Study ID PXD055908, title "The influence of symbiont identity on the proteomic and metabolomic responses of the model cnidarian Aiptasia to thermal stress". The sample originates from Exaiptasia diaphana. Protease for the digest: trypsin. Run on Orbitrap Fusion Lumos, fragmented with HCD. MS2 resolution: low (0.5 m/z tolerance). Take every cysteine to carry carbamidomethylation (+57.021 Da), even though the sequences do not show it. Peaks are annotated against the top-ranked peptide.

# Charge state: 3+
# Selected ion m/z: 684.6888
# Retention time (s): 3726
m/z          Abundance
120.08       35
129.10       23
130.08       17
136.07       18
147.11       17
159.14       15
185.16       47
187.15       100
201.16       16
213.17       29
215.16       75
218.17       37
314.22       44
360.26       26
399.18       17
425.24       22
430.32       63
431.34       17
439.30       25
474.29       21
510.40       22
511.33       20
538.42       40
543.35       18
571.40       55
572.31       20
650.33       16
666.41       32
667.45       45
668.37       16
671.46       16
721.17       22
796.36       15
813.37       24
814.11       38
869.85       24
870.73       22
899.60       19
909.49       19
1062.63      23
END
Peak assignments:
mz,ion
187.15,a2
215.16,b2
430.32,y4
314.22,b3
218.17,y2
120.08,imm. F
869.85,y15(2+)
813.37,y14(2+)
1062.63,y9
129.10,y1-H2O
899.60,y8
136.07,imm. Y
543.35,y5
431.34,y4 iso1
147.11,y1
201.16,y2-NH3
671.46,y6
Putative IDs:
1. DVVIGEETFYLDKIPDAK - 99%
Molecular formula: C94H146N20O31; Monoisotopic mass: 2051.0463 Da; Error: -0.8 ppm; Backbone bonds with an ion: 10 of 17; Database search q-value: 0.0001; Observed mass: 2051.045 Da